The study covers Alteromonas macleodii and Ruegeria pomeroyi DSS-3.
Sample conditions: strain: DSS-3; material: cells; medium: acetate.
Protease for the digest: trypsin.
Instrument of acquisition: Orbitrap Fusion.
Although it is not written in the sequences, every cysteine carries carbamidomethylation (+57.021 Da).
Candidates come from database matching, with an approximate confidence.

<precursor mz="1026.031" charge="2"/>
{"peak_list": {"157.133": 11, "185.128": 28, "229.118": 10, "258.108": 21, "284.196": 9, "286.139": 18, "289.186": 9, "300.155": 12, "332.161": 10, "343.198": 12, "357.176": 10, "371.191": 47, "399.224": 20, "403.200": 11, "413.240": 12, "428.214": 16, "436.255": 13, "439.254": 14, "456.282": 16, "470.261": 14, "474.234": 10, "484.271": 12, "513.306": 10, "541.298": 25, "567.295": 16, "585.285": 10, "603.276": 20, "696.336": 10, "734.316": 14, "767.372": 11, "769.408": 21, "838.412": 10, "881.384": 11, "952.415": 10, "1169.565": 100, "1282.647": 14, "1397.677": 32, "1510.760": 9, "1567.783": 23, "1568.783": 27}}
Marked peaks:
- y3+ +AAK, 289.186
- y4+ +F, 436.255
- y5+ +M, 567.295
- y6+ +E, 696.336
- y7+ +A, 767.372
- y8+ +A, 838.412
- y11+ +PAY, 1169.565
- y11++, 585.285
- y12+ +I, 1282.647
- y13+ +D, 1397.677
- y14+ +I, 1510.760
- y15+ +G, 1567.783
- b2+ +LA, 185.128
- b4+ +AD, 371.191
- b5+ +L, 484.271
- b6+ +G, 541.298
- b8+ +ID, 769.408
- a2+, 157.133
- a4+, 343.198
- a5+, 456.282
- a6+, 513.306
- int(DL), 229.118
- int(AAD), 258.108
- int(LGI), 284.196
- int(DLG), 286.139
- int(ADL), 300.155
- int(PAY), 332.161
- int(ADLG), 357.176
- int(DLGI), 399.224
- int(PAYA), 403.200
- int(IDIP), 439.254
- int(PAYAA), 474.234
- int(PAYAAE), 603.276
- y15+ isotope, 1568.783
Candidates: {"LAADLGIDIPAYAAEMFAAK": "99%"}
Matched intensity: 89% | Cleavages seen: 13 of 19 | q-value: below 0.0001 | Protein match: inorganic diphosphatase (ppaC, Q5LNQ6) | Position in protein: 169-188 | Organism: Ruegeria pomeroyi | Order not shown by the fragments: L1-A2, A3-D4, P10-Y12, A18-K20